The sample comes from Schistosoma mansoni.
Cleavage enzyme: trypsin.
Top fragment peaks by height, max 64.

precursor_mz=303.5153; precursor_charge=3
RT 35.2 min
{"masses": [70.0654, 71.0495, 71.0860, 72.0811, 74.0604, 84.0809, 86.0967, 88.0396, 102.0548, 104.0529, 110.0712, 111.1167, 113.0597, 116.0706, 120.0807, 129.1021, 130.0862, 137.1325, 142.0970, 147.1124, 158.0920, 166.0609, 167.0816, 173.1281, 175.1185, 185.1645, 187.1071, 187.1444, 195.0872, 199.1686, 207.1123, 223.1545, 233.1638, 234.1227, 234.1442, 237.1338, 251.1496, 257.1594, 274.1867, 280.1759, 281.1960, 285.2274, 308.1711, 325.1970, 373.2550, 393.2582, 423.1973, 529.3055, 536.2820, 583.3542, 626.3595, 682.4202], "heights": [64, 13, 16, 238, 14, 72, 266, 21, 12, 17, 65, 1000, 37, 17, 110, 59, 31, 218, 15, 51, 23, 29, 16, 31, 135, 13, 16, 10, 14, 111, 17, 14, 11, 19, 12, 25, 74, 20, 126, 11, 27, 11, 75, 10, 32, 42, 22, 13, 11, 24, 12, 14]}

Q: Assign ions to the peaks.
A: 175.12 [y1 +R]; 274.19 [y2 +V]; 373.26 [y3 +V]; 251.15 [b2 +LH]; 308.17 [b3 +G]; 536.28 [b5 +ID]; 158.09 [y1-NH3]; 257.16 [y2-NH3]; 583.35 [y5-H2O]; 223.15 [a2]; 280.18 [a3]; 423.20 [int. HGID]; 72.08 [imm. V]; 86.10 [imm. L/I]; 88.04 [imm. D]; 110.07 [imm. H]

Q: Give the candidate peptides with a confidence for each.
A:
1) LHGIDVVR, probability 99%

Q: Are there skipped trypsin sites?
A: No site was missed.

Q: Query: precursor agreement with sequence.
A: By calculation the m/z is 303.5153, which means an error of +0.1 ppm.

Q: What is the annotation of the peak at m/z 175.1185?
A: Peak at m/z 175.1185, assigned y1: the last residue (R), charge 1+.

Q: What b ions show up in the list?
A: b2, b3 and b5.